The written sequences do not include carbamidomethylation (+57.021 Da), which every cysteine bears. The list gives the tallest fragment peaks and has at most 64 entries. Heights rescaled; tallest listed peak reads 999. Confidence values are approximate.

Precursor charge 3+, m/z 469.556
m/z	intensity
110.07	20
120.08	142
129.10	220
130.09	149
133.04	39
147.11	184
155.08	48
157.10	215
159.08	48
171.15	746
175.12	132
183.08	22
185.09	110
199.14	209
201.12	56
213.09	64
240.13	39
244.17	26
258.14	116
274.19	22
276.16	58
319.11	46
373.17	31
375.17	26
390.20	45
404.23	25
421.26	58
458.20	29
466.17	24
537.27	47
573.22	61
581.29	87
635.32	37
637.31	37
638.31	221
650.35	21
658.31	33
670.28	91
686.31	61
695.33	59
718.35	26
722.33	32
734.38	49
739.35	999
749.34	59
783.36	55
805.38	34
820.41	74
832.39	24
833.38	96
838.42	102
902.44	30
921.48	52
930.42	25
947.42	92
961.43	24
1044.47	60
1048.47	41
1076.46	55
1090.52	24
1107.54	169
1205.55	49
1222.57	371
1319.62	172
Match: SPDADRDIFNEK [near certain]
Modifications: none
Molecular formula: C59H91N17O23
Calculated monoisotopic mass: 1405.6474 Da
Share of listed intensity explained: 36%
Bond coverage: 9 of 11
Precursor neutral mass: 1405.646 Da
Peak assignments: 1222.57 = y10 | 129.10 = y1-H2O | 157.10 = a2 | 147.11 = y1 | 1319.62 = y11 | 1107.54 = y9 | 130.09 = y1-NH3 | 120.08 = Imm-F | 258.14 = y2-H2O | 185.09 = b2 | 670.28 = PDADRD internal | 276.16 = y2 | 921.48 = y7 | 1205.55 = y10-NH3 | 537.27 = y4 | 390.20 = y3 | 373.17 = y3-NH3 | 458.20 = DADR internal | 1090.52 = y9-NH3 | 650.35 = y5

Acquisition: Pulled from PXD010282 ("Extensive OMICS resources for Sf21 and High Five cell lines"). The study covers Spodoptera frugiperda and Trichoplusia ni. Recorded for this sample: strain: Sf21; material: cells; extract: tryptic peptides, high pH reversed-phase prefractionated; method: MaxQuant Andromeda peak list, HCD FTMS. Enzyme used for proteolysis: trypsin. Charge deconvolution was applied to those fragments whose charge was readable.